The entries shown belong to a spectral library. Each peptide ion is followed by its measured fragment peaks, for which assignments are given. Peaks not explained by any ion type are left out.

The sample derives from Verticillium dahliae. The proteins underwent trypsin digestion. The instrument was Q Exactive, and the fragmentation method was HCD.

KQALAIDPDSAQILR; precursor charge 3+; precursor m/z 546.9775
158.092 = 18 <y(1)-NH3>
175.119 = 71 <y(1)>
240.134 = 16 <b(2)-NH3>
271.176 = 28 <y(2)-NH3>
288.202 = 25 <y(2)>
313.190 = 16 <QAL internal>
401.287 = 31 <y(3)>
441.283 = 14 <b(4)>
450.252 = 48 <y(8)++>
512.321 = 70 <b(5)>
529.346 = 56 <y(4)>
600.384 = 30 <y(5)>
625.405 = 30 <b(6)>
687.416 = 100 <y(6)>
740.434 = 57 <b(7)>
802.443 = 83 <y(7)>
881.478 = 15 <y(8)-H2O>
899.491 = 64 <y(8)>
How sure: secure